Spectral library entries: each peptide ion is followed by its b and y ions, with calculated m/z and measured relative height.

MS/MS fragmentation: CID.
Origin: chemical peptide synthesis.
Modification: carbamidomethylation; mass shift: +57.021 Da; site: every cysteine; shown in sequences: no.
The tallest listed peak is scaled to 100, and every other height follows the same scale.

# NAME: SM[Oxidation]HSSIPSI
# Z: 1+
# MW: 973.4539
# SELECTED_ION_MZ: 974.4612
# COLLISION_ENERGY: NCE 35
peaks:
316.187[1.0](y3)  372.134[2.0](b3)  459.166[9.0](b4)  546.198[6.0](b5)  659.282[100.0](b6)  740.394[9.0](y7)
756.334[2.0](b7)  843.367[3.0](b8)
$$$$

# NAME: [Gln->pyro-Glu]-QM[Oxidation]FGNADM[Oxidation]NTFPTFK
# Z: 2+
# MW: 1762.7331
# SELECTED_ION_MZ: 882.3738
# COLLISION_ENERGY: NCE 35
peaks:
259.075[2.0](b2)  294.181[4.0](y2)  395.229[3.0](y3)  406.143[4.0](b3)  463.165[2.0](b4)  492.282[100.0](y4)
577.208[6.0](b5)  639.350[23.0](y5)  648.245[21.0](b6)  651.295[2.0](y11(2+))  679.806[9.0](y12(2+))  740.398[8.0](y6)
753.340[26.0](y13(2+))  763.272[4.0](b7)  826.858[3.0](y14(2+))  854.441[20.0](y7)  910.307[5.0](b8)  1001.476[6.0](y8)
1024.350[6.0](b9)  1116.503[18.0](y9)  1125.398[19.0](b10)  1187.540[12.0](y10)  1272.466[14.0](b11)  1301.583[3.0](y11)
1358.604[3.0](y12)  1369.519[1.0](b12)  1617.635[2.0](b14)
$$$$

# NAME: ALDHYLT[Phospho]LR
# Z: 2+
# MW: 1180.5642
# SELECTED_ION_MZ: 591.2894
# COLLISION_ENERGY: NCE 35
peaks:
175.119[10.0](y1)  185.128[3.0](b2)  288.203[100.0](y2)  300.155[2.0](b3)  300.642[2.0](b5(2+))  373.186[1.0](y5(2+))
437.214[20.0](b4)  441.715[38.0](y6(2+))  447.691[1.0](b7(2+))  469.217[20.0](y3)  499.229[37.0](y7(2+))  504.234[2.0](b8(2+))
555.771[9.0](y8(2+))  582.301[72.0](y4)  600.278[22.0](b5)  713.362[34.0](b6)  745.364[20.0](y5)  882.423[6.0](y6)
894.376[6.0](b7)  997.450[8.0](y7)  1007.460[10.0](b8)
$$$$

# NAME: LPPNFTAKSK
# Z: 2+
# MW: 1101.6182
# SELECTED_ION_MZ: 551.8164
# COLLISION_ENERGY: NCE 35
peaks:
211.144[9.2](b2)  234.145[3.1](y2)  362.240[3.1](y3)  398.222[2.0](y7(2+))  422.240[4.1](b4)  433.277[2.0](y4)
435.248[3.1](b8(2+))  446.748[28.6](y8(2+))  478.764[4.1](b9(2+))  495.274[100.0](y9(2+))  534.325[38.8](y5)  569.308[3.1](b5)
670.356[2.0](b6)  681.393[4.1](y6)  741.393[5.1](b7)  795.436[2.0](y7)  869.488[4.1](b8)  892.489[60.2](y8)
956.520[8.2](b9)  989.541[1.0](y9)
$$$$

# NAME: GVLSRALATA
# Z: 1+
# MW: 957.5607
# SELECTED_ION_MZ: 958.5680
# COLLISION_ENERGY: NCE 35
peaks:
270.181[1.0](b3)  357.213[11.0](b4)  446.261[2.0](y5)  513.314[67.0](b5)  584.352[31.0](b6)  602.362[13.0](y6)
689.394[20.0](y7)  697.436[28.0](b7)  768.473[58.0](b8)  802.478[14.0](y8)  869.520[100.0](b9)  901.547[4.0](y9)
$$$$

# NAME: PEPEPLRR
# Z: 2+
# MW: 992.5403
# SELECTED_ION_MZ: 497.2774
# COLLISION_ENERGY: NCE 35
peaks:
175.119[4.0](y1)  227.103[7.0](b2)  271.182[9.0](y4(2+))  384.230[100.0](y6(2+))  448.751[3.0](y7(2+))  453.198[4.0](b4)
541.357[11.0](y4)  767.452[7.0](y6)  819.436[5.0](b7)
$$$$

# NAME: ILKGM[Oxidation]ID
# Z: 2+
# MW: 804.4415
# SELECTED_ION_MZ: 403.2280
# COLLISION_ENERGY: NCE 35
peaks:
134.045[6.0](y1)  227.175[33.0](b2)  247.129[9.0](y2)  280.167[6.0](b5(2+))  290.144[4.0](y5(2+))  336.709[26.0](b6(2+))
346.686[16.0](y6(2+))  355.270[4.0](b3)  394.164[53.0](y3)  451.186[5.0](y4)  559.327[15.0](b5)  579.281[100.0](y5)
672.411[22.0](b6)  692.365[25.0](y6)
$$$$

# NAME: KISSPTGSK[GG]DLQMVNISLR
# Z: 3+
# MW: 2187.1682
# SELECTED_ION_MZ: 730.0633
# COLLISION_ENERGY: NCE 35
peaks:
208.629[1.0](b4(2+))  242.186[9.0](b2)  244.663[11.0](y4(2+))  257.155[2.0](b5(2+))  288.203[7.0](y2)  301.685[4.0](y5(2+))
307.679[2.0](b6(2+))  329.218[7.0](b3)  336.190[2.0](b7(2+))  351.219[4.0](y6(2+))  375.235[31.0](y3)  379.706[4.0](b8(2+))
416.250[12.0](b4)  416.739[17.0](y7(2+))  480.768[6.0](y8(2+))  488.319[24.0](y4)  500.775[7.0](b9(2+))  513.303[8.0](b5)
537.310[9.0](y9(2+))  558.288[21.0](b10(2+))  594.824[9.0](y10(2+))  602.362[100.0](y5)  614.351[44.0](b6)  671.372[22.0](b7)
678.859[37.0](b12(2+))  701.430[88.0](y6)  715.893[21.0](y11(2+))  744.380[25.0](b13(2+))  758.404[16.0](b8)  759.409[12.0](y12(2+))
787.920[14.0](y13(2+))  793.914[39.0](b14(2+))  832.471[95.0](y7)  838.443[6.0](y14(2+))  850.935[24.0](b15(2+))  886.970[57.0](y15(2+))
907.477[40.0](b16(2+))  930.486[20.0](y16(2+))  950.993[14.0](b17(2+))  960.530[49.0](y8)  974.002[56.0](y17(2+))  1000.542[13.0](b9)
1007.536[12.0](b18(2+))  1030.544[48.0](y18(2+))  1073.614[17.0](y9)  1115.569[22.0](b10)  1188.641[9.0](y10)  1228.653[12.0](b11)
1356.712[2.0](b12)
$$$$

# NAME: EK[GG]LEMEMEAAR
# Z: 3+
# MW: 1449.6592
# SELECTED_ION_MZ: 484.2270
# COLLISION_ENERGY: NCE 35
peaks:
175.119[8.0](y1)  186.598[2.0](b2(2+))  223.622[3.0](y4(2+))  243.140[5.0](b3(2+))  246.156[22.0](y2)  289.142[51.0](y5(2+))
317.193[63.0](y3)  353.663[18.0](y6(2+))  372.188[7.0](b2)  373.181[4.0](b5(2+))  419.183[23.0](y7(2+))  437.702[42.0](b6(2+))
446.236[100.0](y4)  503.223[24.0](b7(2+))  540.247[7.0](y9(2+))  567.744[21.0](b8(2+))  577.276[78.0](y5)  603.262[14.0](b9(2+))
614.314[8.0](b4)  638.781[3.0](b10(2+))  661.316[1.0](y10(2+))  706.319[15.0](y6)  745.355[6.0](b5)  837.359[2.0](y7)
874.398[18.0](b6)  1005.438[3.0](b7)
$$$$

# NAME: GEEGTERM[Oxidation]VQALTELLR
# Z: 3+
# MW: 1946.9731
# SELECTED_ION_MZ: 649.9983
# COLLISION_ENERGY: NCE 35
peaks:
201.147[1.0](y3(2+))  288.203[28.0](y2)  316.114[1.0](b3)  373.135[5.0](b4)  401.287[23.0](y3)  408.253[4.0](y7(2+))
453.685[13.0](b8(2+))  472.282[15.0](y8(2+))  474.183[2.0](b5)  503.219[47.0](b9(2+))  521.816[14.0](y9(2+))  530.330[48.0](y4)
567.248[77.0](b10(2+))  595.334[16.0](y10(2+))  603.226[94.0](b6)  631.377[100.0](y5)  659.309[18.0](b12(2+))  673.385[4.0](y11(2+))
709.833[56.0](b13(2+))  737.906[3.0](y12(2+))  744.461[58.0](y6)  759.327[12.0](b7)  774.354[32.0](b14(2+))  788.430[4.0](y13(2+))
815.499[61.0](y7)  816.941[31.0](y14(2+))  830.896[89.0](b15(2+))  881.462[3.0](y15(2+))  887.438[82.0](b16(2+))  906.362[26.0](b8)
943.557[33.0](y8)  945.983[6.0](y16(2+))  1005.431[12.0](b9)  1042.625[5.0](y9)  1133.489[5.0](b10)  1204.526[4.0](b11)
1317.610[2.0](b12)
$$$$